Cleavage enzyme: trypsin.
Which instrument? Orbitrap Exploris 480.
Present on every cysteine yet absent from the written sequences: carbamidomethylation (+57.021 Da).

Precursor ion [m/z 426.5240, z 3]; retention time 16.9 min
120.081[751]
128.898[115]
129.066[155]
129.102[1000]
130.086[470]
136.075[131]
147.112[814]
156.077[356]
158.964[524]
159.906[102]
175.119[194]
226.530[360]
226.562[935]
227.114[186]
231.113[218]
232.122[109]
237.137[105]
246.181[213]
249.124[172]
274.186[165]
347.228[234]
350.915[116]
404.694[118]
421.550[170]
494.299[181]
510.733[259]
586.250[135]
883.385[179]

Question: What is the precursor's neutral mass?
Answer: Using (m/z − 1.00728) × 3, the mass is 1276.550 Da.

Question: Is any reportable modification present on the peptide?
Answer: No.

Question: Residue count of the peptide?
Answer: It has 11 residues.

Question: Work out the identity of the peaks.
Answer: {"120.081": "imm F", "129.066": "b2+", "129.102": "y1-H2O+", "130.086": "y1-NH3+", "147.112": "y1+", "246.181": "y2+", "347.228": "y3+", "494.299": "y4+", "510.733": "y8++", "883.385": "y7+"}

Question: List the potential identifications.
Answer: AGEHCNDFTVK (prob. 99%)

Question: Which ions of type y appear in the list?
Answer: y1, y2, y3, y4, y7 and y8.

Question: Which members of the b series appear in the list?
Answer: b2.